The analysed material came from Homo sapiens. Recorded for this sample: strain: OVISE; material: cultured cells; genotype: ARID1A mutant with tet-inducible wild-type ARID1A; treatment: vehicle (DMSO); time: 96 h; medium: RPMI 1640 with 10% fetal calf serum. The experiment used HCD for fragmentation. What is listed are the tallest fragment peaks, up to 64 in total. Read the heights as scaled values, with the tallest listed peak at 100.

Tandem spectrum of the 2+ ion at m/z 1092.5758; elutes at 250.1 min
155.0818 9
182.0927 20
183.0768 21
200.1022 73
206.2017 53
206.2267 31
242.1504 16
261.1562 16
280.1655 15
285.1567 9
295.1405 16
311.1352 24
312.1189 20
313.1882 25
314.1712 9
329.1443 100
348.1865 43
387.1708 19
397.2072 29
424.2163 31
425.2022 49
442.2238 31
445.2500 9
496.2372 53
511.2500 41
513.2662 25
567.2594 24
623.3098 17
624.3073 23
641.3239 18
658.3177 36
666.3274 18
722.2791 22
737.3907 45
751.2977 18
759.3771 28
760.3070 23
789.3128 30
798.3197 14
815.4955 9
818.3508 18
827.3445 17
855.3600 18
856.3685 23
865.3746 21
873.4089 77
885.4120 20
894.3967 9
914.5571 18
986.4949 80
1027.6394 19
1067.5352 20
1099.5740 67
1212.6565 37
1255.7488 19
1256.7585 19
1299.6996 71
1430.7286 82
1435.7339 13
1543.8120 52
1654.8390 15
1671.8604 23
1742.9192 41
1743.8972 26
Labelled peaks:
| m/z | ion |
|---|---|
| 261.1562 | y2 +NK |
| 348.1865 | y3 +S |
| 511.2500 | y4 +Y |
| 658.3177 | y5 +F |
| 873.4089 | y7 +NT |
| 986.4949 | y8 +I |
| 1099.5740 | y9 +I |
| 1212.6565 | y10 +L |
| 1299.6996 | y11 +S |
| 1430.7286 | y12 +M |
| 1543.8120 | y13 +L |
| 1671.8604 | y14 +Q |
| 1742.9192 | y15 +A |
| 200.1022 | b2 +QA |
| 329.1443 | b3 +E |
| 442.2238 | b4 +I |
| 513.2662 | b5 +A |
| 641.3239 | b6 +Q |
| 1654.8390 | y14-17 |
| 182.0927 | b2-18 |
| 183.0768 | b2-17 |
| 311.1352 | b3-18 |
| 312.1189 | b3-17 |
| 424.2163 | b4-18 |
| 425.2022 | b4-17 |
| 496.2372 | b5-17 |
| 623.3098 | b6-18 |
| 242.1504 | internal QL |
| 313.1882 | internal IAQ |
| 314.1712 | internal AEI |
| 445.2500 | internal LMSL |
Suggested sequence: QAEIAQLMSLIINTFYSNK
Match confidence: 0.99
Calculated monoisotopic mass: 2183.1296 Da
Precursor mass error: +3.4 ppm
Share of listed intensity explained: 64%
Cleavages seen: 15 of 18
Observed mass: 2183.137 Da
Stretches of unproven order: Q1-A2, N13-T14, N18-K19